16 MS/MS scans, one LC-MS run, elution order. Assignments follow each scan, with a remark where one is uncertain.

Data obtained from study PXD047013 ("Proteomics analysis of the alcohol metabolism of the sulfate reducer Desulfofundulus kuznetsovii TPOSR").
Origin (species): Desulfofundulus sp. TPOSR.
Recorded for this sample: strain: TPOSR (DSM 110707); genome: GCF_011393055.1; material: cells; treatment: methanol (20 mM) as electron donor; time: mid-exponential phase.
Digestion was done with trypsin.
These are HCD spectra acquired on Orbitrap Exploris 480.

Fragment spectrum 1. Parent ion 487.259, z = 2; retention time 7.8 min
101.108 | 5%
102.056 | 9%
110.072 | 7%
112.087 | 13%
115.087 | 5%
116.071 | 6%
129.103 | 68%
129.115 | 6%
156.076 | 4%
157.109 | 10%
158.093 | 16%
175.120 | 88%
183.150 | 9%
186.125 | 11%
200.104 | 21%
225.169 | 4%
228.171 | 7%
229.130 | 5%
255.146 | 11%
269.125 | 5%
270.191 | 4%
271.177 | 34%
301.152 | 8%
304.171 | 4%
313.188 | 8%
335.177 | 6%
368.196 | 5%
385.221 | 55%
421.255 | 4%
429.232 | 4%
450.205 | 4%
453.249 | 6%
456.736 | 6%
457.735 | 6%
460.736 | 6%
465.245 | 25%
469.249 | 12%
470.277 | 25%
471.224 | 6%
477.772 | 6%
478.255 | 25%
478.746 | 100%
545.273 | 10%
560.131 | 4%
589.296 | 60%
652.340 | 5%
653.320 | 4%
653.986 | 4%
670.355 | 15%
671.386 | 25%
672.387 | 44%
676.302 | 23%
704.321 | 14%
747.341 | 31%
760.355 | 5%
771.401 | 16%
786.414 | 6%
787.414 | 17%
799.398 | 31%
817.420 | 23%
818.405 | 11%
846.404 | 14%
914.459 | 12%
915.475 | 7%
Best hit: RLDTPSER
Assignment confidence: 98%
Close rivals: none found
Assigned peaks:
* 102.056 = Imm-E
* 112.087 = Imm-R-NH3
* 129.115 = a1
* 157.109 = y1-H2O
* 158.093 = y1-NH3
* 175.120 = y1
* 270.191 = b2
* 368.196 = b3-NH3
* 385.221 = b3
* 471.224 = y4-NH3
* 478.255 = parent-H2O++
* 478.746 = parent-NH3++
* 589.296 = y5
* 652.340 = b6-H2O
* 670.355 = b6
* 704.321 = y6
* 771.401 = a7
* 799.398 = b7

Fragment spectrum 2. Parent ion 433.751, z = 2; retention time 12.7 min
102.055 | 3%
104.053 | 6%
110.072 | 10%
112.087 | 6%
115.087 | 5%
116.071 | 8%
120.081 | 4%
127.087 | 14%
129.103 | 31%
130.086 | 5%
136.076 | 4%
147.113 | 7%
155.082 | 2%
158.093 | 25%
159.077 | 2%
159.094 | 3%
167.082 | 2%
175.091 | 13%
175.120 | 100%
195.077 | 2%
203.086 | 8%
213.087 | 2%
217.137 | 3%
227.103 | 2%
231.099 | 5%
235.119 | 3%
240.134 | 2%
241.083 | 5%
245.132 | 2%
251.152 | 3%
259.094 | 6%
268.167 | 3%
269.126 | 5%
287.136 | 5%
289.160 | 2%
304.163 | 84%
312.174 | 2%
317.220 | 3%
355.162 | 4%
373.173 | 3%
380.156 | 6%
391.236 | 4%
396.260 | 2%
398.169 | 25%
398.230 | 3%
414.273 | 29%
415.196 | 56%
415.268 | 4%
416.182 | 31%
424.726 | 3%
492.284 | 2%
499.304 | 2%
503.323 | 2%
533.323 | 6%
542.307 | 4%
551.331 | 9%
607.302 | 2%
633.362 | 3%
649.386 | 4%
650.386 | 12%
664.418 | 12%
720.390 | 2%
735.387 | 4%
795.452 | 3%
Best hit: AMIHPGLK
Assignment confidence: 99%
Close rivals: none found
Assigned peaks:
* 104.053 = Imm-M
* 110.072 = Imm-H
* 129.103 = y1-H2O
* 130.086 = y1-NH3
* 147.113 = y1
* 175.091 = a2
* 203.086 = b2
* 317.220 = y3
* 396.260 = y4-H2O
* 398.230 = y7++
* 414.273 = y4
* 551.331 = y5
* 607.302 = b6
* 664.418 = y6
* 720.390 = b7
* 795.452 = y7

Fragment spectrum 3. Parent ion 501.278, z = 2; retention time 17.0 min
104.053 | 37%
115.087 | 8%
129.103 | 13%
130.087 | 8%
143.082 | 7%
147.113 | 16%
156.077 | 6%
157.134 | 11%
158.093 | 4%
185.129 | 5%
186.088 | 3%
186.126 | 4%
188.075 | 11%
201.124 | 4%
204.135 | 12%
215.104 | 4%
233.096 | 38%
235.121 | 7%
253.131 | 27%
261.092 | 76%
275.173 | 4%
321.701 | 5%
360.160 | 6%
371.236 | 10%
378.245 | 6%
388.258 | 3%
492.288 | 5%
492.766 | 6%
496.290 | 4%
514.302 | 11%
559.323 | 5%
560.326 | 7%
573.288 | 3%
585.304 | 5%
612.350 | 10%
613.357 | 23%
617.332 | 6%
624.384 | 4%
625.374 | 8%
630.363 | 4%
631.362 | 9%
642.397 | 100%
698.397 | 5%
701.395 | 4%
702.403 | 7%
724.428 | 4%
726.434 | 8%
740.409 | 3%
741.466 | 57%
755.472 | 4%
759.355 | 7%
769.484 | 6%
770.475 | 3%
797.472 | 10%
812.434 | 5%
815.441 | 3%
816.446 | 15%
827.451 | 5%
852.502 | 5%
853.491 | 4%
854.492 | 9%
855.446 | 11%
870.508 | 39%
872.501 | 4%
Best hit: MEVPRLEK
Assignment confidence: 95%
Close rivals: none found
Assigned peaks:
* 104.053 = Imm-M
* 129.103 = y1-H2O
* 130.087 = y1-NH3
* 147.113 = y1
* 233.096 = a2
* 261.092 = b2
* 321.701 = y5++
* 360.160 = b3
* 371.236 = y6++
* 492.766 = parent-NH3++
* 496.290 = internal-PRLE
* 624.384 = y5-H2O
* 625.374 = y5-NH3
* 642.397 = y5
* 741.466 = y6
* 827.451 = a7
* 852.502 = y7-H2O
* 855.446 = b7
* 870.508 = y7

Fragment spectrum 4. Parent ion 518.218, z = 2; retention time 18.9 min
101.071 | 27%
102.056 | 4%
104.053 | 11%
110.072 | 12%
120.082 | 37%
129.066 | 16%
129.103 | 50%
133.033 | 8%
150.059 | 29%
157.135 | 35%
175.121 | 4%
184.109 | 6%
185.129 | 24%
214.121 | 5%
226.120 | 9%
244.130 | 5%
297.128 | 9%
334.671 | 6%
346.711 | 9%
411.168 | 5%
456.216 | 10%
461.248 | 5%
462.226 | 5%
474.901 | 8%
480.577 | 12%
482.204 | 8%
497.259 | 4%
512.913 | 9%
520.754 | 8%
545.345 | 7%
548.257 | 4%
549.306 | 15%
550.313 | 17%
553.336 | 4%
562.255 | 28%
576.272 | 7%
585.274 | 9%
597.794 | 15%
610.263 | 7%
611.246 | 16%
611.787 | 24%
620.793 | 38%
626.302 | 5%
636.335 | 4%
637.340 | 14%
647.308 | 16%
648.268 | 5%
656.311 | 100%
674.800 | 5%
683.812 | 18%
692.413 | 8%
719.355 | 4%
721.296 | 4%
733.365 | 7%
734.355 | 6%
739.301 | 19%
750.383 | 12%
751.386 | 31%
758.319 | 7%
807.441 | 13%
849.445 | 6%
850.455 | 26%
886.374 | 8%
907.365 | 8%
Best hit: GASDAHAEFM
Assignment confidence: 55%
Close rivals: another sequence or form (confidence 45%)
Assigned peaks:
* 101.071 = a2
* 102.056 = Imm-E
* 104.053 = Imm-M
* 110.072 = Imm-H
* 120.082 = Imm-F
* 129.066 = b2
* 150.059 = y1
* 297.128 = y2
* 610.263 = b7
* 721.296 = b8-H2O
* 739.301 = b8
* 886.374 = b9
* 907.365 = y8

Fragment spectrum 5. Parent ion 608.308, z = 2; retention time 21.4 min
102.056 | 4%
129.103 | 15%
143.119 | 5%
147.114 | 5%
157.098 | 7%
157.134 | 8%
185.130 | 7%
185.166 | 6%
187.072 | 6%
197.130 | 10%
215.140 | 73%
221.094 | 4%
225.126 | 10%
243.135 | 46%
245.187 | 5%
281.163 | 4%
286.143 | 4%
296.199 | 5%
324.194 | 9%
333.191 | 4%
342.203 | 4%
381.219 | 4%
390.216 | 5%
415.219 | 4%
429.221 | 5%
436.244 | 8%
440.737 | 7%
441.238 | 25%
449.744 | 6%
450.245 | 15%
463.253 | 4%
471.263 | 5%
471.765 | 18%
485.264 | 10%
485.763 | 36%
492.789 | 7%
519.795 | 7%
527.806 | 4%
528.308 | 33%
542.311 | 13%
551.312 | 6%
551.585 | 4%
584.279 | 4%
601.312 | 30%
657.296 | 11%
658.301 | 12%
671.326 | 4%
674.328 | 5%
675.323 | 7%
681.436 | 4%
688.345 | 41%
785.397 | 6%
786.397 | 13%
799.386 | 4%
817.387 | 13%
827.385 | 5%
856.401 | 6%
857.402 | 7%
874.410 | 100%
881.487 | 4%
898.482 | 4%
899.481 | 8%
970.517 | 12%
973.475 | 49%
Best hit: ELVGESPNGWK
Assignment confidence: 99%
Close rivals: none found
Assigned peaks:
* 102.056 = a1
* 129.103 = y1-H2O
* 147.114 = y1
* 157.098 = internal-VG
* 187.072 = internal-GE
* 215.140 = a2
* 225.126 = b2-H2O
* 243.135 = b2
* 286.143 = internal-VGE
* 324.194 = b3-H2O
* 333.191 = y2
* 342.203 = b3
* 381.219 = b4-H2O
* 390.216 = y3
* 601.312 = y5
* 688.345 = y6
* 817.387 = y7
* 856.401 = y8-H2O
* 857.402 = y8-H2O M+1
* 874.410 = y8
* 973.475 = y9

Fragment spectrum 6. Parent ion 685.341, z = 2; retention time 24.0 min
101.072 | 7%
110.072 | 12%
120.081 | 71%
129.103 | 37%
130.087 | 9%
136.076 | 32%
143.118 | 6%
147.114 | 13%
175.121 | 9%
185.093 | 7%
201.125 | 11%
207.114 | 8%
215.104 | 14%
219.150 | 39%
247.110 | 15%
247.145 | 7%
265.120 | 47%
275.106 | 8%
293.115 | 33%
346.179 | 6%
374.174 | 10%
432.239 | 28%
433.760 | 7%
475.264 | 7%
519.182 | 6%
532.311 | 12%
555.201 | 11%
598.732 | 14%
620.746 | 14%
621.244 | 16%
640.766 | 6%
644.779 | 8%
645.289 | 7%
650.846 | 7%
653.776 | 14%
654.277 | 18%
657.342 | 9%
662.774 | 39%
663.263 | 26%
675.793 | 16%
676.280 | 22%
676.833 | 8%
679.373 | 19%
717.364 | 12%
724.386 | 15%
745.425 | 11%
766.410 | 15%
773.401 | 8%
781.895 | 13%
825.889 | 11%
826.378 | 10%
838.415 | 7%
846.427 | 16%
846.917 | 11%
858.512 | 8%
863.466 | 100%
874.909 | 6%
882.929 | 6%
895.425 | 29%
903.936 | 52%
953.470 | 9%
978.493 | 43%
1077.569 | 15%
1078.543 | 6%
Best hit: EYVDPSFGTGAVK
Assignment confidence: 99%
Close rivals: none found
Assigned peaks:
* 120.081 = Imm-F
* 129.103 = y1-H2O
* 130.087 = y1-NH3
* 136.076 = Imm-Y
* 147.114 = y1
* 185.093 = internal-PS
* 215.104 = internal-VD
* 265.120 = a2
* 275.106 = b2-H2O
* 293.115 = b2
* 374.174 = b3-H2O
* 432.239 = y9++
* 532.311 = y6
* 676.833 = parent-NH3++
* 679.373 = y7
* 766.410 = y8
* 846.427 = y9-NH3
* 863.466 = y9
* 978.493 = y10
* 1077.569 = y11

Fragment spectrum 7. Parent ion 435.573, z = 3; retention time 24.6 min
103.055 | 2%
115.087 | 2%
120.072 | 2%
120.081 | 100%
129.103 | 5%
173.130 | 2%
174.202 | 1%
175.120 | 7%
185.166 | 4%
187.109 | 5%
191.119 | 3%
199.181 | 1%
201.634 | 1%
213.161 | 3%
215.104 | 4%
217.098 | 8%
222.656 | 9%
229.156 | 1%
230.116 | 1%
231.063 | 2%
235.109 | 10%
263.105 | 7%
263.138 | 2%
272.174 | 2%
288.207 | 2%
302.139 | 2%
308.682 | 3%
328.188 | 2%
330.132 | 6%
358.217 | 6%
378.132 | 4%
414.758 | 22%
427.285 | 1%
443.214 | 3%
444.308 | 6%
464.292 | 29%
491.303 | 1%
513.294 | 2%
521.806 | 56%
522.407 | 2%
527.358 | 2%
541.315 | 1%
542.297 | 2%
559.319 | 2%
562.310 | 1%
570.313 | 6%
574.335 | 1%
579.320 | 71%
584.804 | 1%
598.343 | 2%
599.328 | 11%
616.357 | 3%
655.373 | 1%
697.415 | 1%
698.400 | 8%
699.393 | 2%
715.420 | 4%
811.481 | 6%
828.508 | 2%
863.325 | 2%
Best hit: FDDVLVGDRIR
Assignment confidence: 99%
Close rivals: none found
Assigned peaks:
* 120.081 = Imm-F
* 175.120 = y1
* 185.166 = internal-VL-CO
* 187.109 = internal-DV-CO
* 213.161 = internal-VL
* 215.104 = internal-DV
* 222.656 = y3++
* 231.063 = internal-DD
* 235.109 = a2
* 263.105 = b2
* 288.207 = y2
* 308.682 = y5++
* 328.188 = internal-DVL
* 330.132 = internal-DDV
* 358.217 = y6++
* 378.132 = b3
* 414.758 = y7++
* 427.285 = y3-NH3
* 443.214 = internal-DDVL
* 444.308 = y3
* 464.292 = y8++
* 513.294 = y9-NH3++
* 521.806 = y9++
* 541.315 = y4-H2O
* 570.313 = y10-H2O++
* 579.320 = y10++
* 598.343 = y5-H2O
* 599.328 = y5-NH3
* 616.357 = y5
* 697.415 = y6-H2O
* 698.400 = y6-NH3
* 715.420 = y6
* 811.481 = y7-NH3
* 828.508 = y7

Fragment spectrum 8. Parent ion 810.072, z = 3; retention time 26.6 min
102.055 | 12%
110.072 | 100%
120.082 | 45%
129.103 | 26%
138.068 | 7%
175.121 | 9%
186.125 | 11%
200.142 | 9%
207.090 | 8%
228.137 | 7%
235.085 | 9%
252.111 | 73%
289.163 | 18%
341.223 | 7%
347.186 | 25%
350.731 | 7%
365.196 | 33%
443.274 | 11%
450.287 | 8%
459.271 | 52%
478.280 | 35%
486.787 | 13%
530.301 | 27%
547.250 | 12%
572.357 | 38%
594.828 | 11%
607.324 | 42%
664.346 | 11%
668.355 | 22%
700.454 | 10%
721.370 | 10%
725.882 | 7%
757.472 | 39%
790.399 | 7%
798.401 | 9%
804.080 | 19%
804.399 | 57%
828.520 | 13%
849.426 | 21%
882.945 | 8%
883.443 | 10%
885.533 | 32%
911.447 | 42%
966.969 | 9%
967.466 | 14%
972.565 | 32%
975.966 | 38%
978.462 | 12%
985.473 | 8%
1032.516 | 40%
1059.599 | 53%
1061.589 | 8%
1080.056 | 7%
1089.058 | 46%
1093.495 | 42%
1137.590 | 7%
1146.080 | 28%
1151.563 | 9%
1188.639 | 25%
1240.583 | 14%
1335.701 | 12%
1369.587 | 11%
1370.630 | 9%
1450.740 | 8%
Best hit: HNLLEGGQEDFESSGAGKIGLGGR
Assignment confidence: 99%
Close rivals: none found
Assigned peaks:
* 102.055 = Imm-E
* 110.072 = Imm-H
* 120.082 = Imm-F
* 175.121 = y1
* 186.125 = internal-GK
* 200.142 = internal-NL-CO
* 228.137 = internal-NL
* 235.085 = b2-NH3
* 252.111 = b2
* 289.163 = y3
* 341.223 = internal-NLL
* 347.186 = b3-H2O
* 350.731 = y7++
* 365.196 = b3
* 443.274 = y10++
* 450.287 = a4
* 459.271 = y5
* 478.280 = b4
* 486.787 = y11++
* 530.301 = y12++
* 547.250 = b10++
* 572.357 = y6
* 594.828 = y13++
* 607.324 = b5
* 664.346 = b6
* 668.355 = y14++
* 700.454 = y7
* 721.370 = b7
* 725.882 = y15++
* 757.472 = y8
* 790.399 = y16++
* 804.080 = parent-H2O+++
* 804.399 = parent-NH3+++
* 828.520 = y9
* 849.426 = b8
* 882.945 = y18++
* 883.443 = y18++ M+1
* 885.533 = y10
* 911.447 = y19++
* 966.969 = y20-H2O++
* 967.466 = y20-NH3++
* 972.565 = y11
* 975.966 = y20++
* 978.462 = b9
* 985.473 = b19++
* 1032.516 = y21++
* 1059.599 = y12
* 1080.056 = y22-H2O++
* 1089.058 = y22++
* 1093.495 = b10
* 1146.080 = y23++
* 1188.639 = y13
* 1240.583 = b11
* 1335.701 = y14
* 1369.587 = b12
* 1450.740 = y15

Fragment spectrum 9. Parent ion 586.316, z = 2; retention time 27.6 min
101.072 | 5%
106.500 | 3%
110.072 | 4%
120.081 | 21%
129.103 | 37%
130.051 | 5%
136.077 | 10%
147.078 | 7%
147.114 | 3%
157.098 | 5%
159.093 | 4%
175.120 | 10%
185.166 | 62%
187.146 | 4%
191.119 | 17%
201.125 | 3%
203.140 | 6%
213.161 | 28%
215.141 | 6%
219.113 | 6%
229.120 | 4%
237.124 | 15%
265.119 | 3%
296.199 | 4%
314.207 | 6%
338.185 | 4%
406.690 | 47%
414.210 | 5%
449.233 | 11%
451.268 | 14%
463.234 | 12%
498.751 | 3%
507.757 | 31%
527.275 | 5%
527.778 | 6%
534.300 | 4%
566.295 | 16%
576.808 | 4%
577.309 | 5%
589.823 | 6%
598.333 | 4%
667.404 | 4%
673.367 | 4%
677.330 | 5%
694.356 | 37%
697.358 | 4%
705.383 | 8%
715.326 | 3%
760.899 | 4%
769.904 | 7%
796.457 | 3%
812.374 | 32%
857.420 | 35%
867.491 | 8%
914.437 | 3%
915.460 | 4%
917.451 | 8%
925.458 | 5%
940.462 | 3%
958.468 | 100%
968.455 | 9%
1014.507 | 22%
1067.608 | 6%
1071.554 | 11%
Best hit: VLTYQDLYR isolated at M+1
Assignment confidence: 99%
Close rivals: none found
Assigned peaks:
* 101.072 = Imm-Q
* 136.077 = Imm-Y
* 175.120 = y1
* 185.166 = a2
* 187.146 = internal-LT-CO
* 201.125 = internal-DL-CO
* 213.161 = b2
* 215.141 = internal-LT
* 229.120 = internal-DL
* 237.124 = internal-TY-CO
* 265.119 = internal-TY
* 296.199 = b3-H2O
* 314.207 = b3
* 338.185 = y2
* 451.268 = y3
* 527.275 = y8-H2O++
* 527.778 = y8-H2O++ M+1
* 566.295 = y4
* 576.808 = parent-H2O++
* 577.309 = parent-H2O++ M+1
* 677.330 = y5-NH3
* 694.356 = y5
* 857.420 = y6
* 940.462 = y7-H2O
* 958.468 = y7
* 1071.554 = y8

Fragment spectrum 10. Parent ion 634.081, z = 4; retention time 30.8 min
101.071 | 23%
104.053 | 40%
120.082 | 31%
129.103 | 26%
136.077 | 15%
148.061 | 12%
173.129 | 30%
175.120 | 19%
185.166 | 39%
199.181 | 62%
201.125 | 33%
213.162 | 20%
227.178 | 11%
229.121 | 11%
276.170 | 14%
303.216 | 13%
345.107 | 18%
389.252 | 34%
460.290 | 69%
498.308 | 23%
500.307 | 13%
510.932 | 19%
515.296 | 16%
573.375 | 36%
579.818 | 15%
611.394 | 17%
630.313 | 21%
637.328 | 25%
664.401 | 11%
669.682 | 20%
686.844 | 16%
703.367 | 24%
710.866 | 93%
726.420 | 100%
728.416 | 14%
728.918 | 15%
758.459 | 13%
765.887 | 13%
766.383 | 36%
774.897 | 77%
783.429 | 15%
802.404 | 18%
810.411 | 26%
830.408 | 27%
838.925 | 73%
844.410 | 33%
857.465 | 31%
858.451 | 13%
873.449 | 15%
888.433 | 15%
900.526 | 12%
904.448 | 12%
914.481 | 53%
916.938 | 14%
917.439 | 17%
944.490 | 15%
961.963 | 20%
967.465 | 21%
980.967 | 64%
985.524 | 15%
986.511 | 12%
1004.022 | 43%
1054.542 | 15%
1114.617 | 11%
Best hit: VRELIDMGAQFDREN(deam)GQLALTR
Assignment confidence: 95%
Close rivals: none found
Assigned peaks:
* 101.071 = Imm-Q
* 104.053 = Imm-M
* 120.082 = Imm-F
* 175.120 = y1
* 199.181 = internal-LI-CO
* 201.125 = internal-ID-CO
* 227.178 = internal-LI
* 229.121 = internal-ID
* 276.170 = y2
* 389.252 = y3
* 460.290 = y4
* 498.308 = b4
* 573.375 = y5
* 579.818 = y10++
* 611.394 = b5
* 637.328 = y11++
* 710.866 = y12++
* 726.420 = b6
* 758.459 = y7
* 765.887 = y13-H2O++
* 766.383 = b13++
* 774.897 = y13++
* 810.411 = y14++
* 830.408 = y15-NH3++
* 838.925 = y15++
* 857.465 = b7
* 888.433 = b15++
* 904.448 = y16++
* 914.481 = b8
* 916.938 = b16++
* 917.439 = b16++ M+1
* 961.963 = y17++
* 980.967 = b17++
* 985.524 = b9

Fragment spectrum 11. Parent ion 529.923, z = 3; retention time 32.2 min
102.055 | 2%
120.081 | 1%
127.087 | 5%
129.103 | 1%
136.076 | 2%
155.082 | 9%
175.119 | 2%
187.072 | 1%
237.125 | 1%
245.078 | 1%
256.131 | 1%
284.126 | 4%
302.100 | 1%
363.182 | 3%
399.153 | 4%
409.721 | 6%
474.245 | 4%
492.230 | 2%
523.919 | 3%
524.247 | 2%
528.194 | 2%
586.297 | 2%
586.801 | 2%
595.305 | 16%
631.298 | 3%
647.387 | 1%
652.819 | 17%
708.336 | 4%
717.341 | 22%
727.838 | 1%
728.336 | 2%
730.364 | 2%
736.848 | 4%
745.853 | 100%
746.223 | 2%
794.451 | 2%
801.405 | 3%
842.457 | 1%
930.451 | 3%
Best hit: PGEDELEAVREMGR
Assignment confidence: 99%
Close rivals: none found
Assigned peaks:
* 102.055 = Imm-E
* 127.087 = a2
* 155.082 = b2
* 175.119 = y1
* 187.072 = internal-GE
* 245.078 = internal-ED
* 256.131 = a3
* 284.126 = b3
* 302.100 = internal-GED
* 363.182 = y3
* 399.153 = b4
* 409.721 = y7++
* 474.245 = y8++
* 492.230 = y4
* 523.919 = parent-H2O+++
* 524.247 = parent-NH3+++
* 528.194 = b5
* 586.297 = y10-H2O++
* 586.801 = y10-H2O++ M+1
* 595.305 = y10++
* 631.298 = y5-NH3
* 652.819 = y11++
* 708.336 = y12-H2O++
* 717.341 = y12++
* 730.364 = y6-NH3
* 736.848 = y13-H2O++
* 745.853 = y13++
* 801.405 = y7-NH3
* 930.451 = y8-NH3

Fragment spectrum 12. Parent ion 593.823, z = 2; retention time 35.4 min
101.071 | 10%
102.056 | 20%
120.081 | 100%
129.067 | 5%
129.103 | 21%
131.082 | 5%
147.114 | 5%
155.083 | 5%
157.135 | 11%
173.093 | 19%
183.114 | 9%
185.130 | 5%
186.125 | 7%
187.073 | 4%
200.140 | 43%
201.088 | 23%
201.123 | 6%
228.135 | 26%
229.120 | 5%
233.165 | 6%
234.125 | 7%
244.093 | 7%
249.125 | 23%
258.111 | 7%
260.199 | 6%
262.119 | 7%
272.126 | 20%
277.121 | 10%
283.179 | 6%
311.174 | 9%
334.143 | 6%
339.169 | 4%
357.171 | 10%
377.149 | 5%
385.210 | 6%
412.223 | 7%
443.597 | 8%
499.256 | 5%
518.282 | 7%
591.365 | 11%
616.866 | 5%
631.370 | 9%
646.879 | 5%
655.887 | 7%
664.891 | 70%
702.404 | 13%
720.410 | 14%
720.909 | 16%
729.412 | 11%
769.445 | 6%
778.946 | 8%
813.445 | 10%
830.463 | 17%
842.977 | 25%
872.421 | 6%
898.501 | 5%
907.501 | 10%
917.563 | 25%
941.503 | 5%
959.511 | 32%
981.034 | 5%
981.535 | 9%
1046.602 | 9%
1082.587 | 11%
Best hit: NLEQALEELK
Assignment confidence: 99%
Close rivals: none found
Assigned peaks:
* 101.071 = Imm-Q
* 102.056 = Imm-E
* 129.103 = y1-H2O
* 147.114 = y1
* 200.140 = a2
* 228.135 = b2
* 260.199 = y2
* 339.169 = b3-H2O
* 357.171 = b3
* 518.282 = y4
* 631.370 = y5
* 702.404 = y6
* 813.445 = y7-NH3
* 830.463 = y7
* 941.503 = y8-H2O
* 959.511 = y8

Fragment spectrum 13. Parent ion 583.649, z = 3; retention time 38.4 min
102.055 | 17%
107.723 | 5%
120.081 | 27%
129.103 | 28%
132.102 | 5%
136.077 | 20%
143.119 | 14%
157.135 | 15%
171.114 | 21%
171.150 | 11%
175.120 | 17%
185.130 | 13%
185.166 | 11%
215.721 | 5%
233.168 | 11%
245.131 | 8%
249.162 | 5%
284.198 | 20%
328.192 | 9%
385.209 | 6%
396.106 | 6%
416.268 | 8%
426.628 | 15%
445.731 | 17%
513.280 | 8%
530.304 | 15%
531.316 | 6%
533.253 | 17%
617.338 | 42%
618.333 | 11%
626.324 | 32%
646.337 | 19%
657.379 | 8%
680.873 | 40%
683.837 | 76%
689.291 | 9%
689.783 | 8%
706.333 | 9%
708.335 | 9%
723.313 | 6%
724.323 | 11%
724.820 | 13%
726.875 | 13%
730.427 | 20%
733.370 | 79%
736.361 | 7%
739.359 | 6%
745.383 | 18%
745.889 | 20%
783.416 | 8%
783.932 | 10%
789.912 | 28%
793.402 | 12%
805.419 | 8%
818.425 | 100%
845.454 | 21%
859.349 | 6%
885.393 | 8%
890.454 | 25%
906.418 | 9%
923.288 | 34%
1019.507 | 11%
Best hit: LGLVDADVVDLSNLQR, carrying a sodium ion in place of a proton (+21.982 Da) at an undetermined site
Assignment confidence: 90%
Close rivals: none found
Assigned peaks:
* 143.119 = a2
* 171.114 = b2
* 175.120 = y1
* 284.198 = b3
* 385.209 = internal-GLVD
* 416.268 = y3
* 513.280 = y4-NH3
* 530.304 = y4
* 617.338 = y5
* 626.324 = y11++
* 683.837 = y12++
* 730.427 = y6
* 733.370 = y13++
* 789.912 = y14++
* 805.419 = b8
* 818.425 = y15++
* 845.454 = y7
* 1019.507 = b10

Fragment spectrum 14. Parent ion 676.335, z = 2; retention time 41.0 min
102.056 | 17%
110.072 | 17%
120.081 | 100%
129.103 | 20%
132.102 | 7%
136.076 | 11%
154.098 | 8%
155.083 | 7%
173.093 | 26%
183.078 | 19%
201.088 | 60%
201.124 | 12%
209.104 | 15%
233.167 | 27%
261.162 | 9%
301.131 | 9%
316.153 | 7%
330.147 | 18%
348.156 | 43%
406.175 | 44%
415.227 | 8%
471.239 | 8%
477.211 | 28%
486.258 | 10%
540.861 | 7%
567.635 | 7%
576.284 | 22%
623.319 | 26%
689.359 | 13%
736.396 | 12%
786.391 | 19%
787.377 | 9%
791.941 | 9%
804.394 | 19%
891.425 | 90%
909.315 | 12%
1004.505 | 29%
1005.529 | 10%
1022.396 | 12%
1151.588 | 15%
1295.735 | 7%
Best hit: EAFLSDIVAHYS
Assignment confidence: 99%
Close rivals: none found
Assigned peaks:
* 102.056 = a1
* 110.072 = Imm-H
* 120.081 = Imm-F
* 136.076 = Imm-Y
* 173.093 = a2
* 183.078 = b2-H2O
* 201.088 = b2
* 201.124 = internal-LS
* 209.104 = internal-AH
* 233.167 = internal-FL-CO
* 261.162 = internal-FL
* 301.131 = internal-HY
* 316.153 = internal-LSD
* 330.147 = b3-H2O
* 348.156 = b3
* 406.175 = y3
* 471.239 = internal-VAHY
* 477.211 = y4
* 576.284 = y5
* 689.359 = y6
* 786.391 = y7-H2O
* 804.394 = y7
* 891.425 = y8
* 1004.505 = y9
* 1151.588 = y10

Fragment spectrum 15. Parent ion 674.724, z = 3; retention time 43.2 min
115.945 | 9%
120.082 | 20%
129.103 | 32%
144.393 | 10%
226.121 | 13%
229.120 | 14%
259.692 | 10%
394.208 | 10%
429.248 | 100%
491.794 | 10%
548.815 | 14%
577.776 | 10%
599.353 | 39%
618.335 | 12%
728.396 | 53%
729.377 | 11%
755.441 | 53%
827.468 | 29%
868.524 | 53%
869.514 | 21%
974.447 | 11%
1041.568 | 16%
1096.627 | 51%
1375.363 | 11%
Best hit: KELGDIVLIDVVEGIPQGK
Assignment confidence: 90%
Close rivals: none found
Assigned peaks:
* 129.103 = y1-H2O
* 226.121 = internal-PQ
* 229.120 = internal-DI
* 429.248 = y4
* 548.815 = b10++
* 599.353 = y6
* 728.396 = y7
* 755.441 = b7
* 827.468 = y8
* 868.524 = b8
* 1041.568 = y10
* 1096.627 = b10

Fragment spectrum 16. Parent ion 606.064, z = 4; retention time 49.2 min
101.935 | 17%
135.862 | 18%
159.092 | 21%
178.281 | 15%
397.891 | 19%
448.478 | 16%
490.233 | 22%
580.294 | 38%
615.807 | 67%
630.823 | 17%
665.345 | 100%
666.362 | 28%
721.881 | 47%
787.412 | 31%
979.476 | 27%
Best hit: GHNPLLSEMIVAAARELEDEAR
Assignment confidence: 90%
Close rivals: none found
Assigned peaks:
* 490.233 = y4
* 580.294 = y10++
* 615.807 = y11++
* 665.345 = y12++
* 721.881 = y13++
* 787.412 = y14++
* 979.476 = b9